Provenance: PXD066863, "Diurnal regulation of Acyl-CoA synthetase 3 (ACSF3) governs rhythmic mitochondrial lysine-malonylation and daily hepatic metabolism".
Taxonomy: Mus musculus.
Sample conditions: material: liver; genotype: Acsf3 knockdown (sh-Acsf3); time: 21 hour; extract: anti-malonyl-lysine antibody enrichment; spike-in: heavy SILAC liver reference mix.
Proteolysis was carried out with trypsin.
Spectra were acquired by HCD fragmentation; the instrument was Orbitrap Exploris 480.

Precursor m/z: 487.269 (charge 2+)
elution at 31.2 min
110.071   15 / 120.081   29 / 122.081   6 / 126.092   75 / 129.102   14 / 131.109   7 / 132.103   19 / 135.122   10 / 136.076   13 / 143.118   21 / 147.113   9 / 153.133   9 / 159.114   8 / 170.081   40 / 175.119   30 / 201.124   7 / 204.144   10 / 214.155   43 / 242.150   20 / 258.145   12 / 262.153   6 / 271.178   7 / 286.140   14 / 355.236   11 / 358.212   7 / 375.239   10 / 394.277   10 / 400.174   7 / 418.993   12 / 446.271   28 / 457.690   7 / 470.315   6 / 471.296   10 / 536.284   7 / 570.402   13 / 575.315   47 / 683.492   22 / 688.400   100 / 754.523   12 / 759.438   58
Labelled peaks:
175.12	y1
262.15	y2
375.24	y3
446.27	y4
575.32	y5
688.40	y6
759.44	y7
286.14	b2
358.21	y3-NH3
258.15	a2
Assignment: K[+86.0004]ALEAISR
Certainty: almost certain
Close rivals: none
Mods: malonylation on K1
Formula: C41H72N12O15
Calculated monoisotopic mass: 972.5240 Da
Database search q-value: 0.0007
Source protein: Medium-chain acyl-CoA ligase ACSF2, mitochondrial (Acsf2, Q8VCW8)
Position in protein: 340-347
Residues whose order the peaks leave open: none